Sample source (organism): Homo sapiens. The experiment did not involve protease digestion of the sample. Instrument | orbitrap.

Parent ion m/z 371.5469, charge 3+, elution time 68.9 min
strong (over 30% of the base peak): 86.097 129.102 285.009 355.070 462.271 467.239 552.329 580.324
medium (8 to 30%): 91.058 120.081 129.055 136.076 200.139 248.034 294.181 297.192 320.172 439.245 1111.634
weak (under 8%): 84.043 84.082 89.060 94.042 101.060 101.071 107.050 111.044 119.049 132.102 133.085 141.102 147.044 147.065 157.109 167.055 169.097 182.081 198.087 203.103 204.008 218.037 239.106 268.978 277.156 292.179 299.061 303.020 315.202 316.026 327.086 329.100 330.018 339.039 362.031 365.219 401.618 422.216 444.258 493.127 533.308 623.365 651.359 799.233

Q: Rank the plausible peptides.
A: RYFIAPAKF 99%

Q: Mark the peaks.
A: {"imm. K-NH3": 84.08, "imm. L/I": 86.10, "imm. F": 120.08, "imm. Y": 136.08, "y(2)-NH3+": 277.16, "a(2)+": 292.18, "y(2)+": 294.18, "int. PAK": 297.19, "b(2)+": 320.17, "y(3)+": 365.22, "a(3)+": 439.25, "y(4)-H2O+": 444.26, "y(4)+": 462.27, "b(3)+": 467.24, "y(5)+": 533.31, "a(4)+": 552.33, "b(4)+": 580.32, "a(5)+": 623.37, "b(5)+": 651.36}

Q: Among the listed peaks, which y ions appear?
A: y2, y3, y4 and y5.